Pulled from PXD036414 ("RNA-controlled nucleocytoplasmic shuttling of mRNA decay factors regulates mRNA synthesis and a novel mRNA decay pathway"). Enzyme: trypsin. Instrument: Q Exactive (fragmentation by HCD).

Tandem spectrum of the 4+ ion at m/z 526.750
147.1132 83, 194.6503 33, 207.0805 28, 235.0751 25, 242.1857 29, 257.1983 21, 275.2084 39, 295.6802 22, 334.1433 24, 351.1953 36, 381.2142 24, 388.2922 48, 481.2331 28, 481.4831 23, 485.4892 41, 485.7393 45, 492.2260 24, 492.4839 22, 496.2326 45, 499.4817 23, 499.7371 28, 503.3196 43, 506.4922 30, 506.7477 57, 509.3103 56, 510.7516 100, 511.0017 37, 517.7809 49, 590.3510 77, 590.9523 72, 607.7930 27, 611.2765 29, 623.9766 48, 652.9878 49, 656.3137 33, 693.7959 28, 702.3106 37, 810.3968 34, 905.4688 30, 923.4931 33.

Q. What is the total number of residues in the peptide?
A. It contains 17 residues.

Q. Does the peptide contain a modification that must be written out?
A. Yes. The peptide carries the following: oxidation on M1.

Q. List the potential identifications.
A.
#1 M[Oxidation]SVYEKHHENDQSDIKK: 0.99

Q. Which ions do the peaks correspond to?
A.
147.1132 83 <y1>, 194.6503 33 <y3^2>, 207.0805 28 <a2>, 235.0751 25 <b2>, 242.1857 29 <internal IK>, 257.1983 21 <y2-H2O>, 275.2084 39 <y2>, 295.6802 22 <y5^2>, 334.1433 24 <b3>, 351.1953 36 <y6-NH3^2>, 381.2142 24 <none>, 388.2922 48 <y3>, 481.2331 28 <none>, 481.4831 23 <none>, 485.4892 41 <none>, 485.7393 45 <none>, 492.2260 24 <none>, 492.4839 22 <none>, 496.2326 45 <none>, 499.4817 23 <none>, 499.7371 28 <none>, 503.3196 43 <y4>, 506.4922 30 <none>, 506.7477 57 <none>, 509.3103 56 <none>, 510.7516 100 <parent-CH4SO^4>, 511.0017 37 <parent-CH4SO^4 M+1>, 517.7809 49 <none>, 590.3510 77 <y5>, 590.9523 72 <y14^3>, 607.7930 27 <none>, 611.2765 29 <none>, 623.9766 48 <y15^3>, 652.9878 49 <y16^3>, 656.3137 33 <none>, 693.7959 28 <b11^2>, 702.3106 37 <none>, 810.3968 34 <none>, 905.4688 30 <none>, 923.4931 33 <none>.

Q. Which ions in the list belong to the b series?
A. b2, b3 and b11.

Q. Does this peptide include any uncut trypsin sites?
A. 2 missed, following K6 and K16.

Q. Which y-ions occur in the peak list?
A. y1, y2, y3, y4, y5, y14, y15 and y16.

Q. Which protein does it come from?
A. RNA polymerase-associated protein RTF1 (RTF1, P53064), residues 434 to 450.